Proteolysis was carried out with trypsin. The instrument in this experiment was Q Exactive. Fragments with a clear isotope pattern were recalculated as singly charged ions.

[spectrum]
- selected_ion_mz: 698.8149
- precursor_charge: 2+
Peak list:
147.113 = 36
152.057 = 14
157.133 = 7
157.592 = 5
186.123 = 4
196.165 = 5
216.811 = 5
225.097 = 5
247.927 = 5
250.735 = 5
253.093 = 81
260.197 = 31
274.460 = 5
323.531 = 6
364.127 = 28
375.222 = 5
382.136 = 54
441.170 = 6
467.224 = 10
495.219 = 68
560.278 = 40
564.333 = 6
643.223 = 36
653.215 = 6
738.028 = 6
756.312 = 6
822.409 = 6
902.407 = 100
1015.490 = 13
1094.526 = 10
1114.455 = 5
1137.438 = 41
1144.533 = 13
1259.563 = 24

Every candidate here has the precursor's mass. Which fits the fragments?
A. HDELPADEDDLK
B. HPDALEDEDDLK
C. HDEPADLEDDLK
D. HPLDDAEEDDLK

Candidate A. The counts of b and y ions that match are 11 for A, 5 for B, 9 for C and 5 for D.

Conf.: secure, 99%
Peaks accounted for: 147.11 = y1, 260.20 = y2, 375.22 = y3, 902.41 = y8, 1015.49 = y9, 1144.53 = y10, 1259.56 = y11, 253.09 = b2, 382.14 = b3, 495.22 = b4, 1137.44 = b10, 364.13 = b3-18, 225.10 = a2, 467.22 = a4, 643.22 = internal PADEDD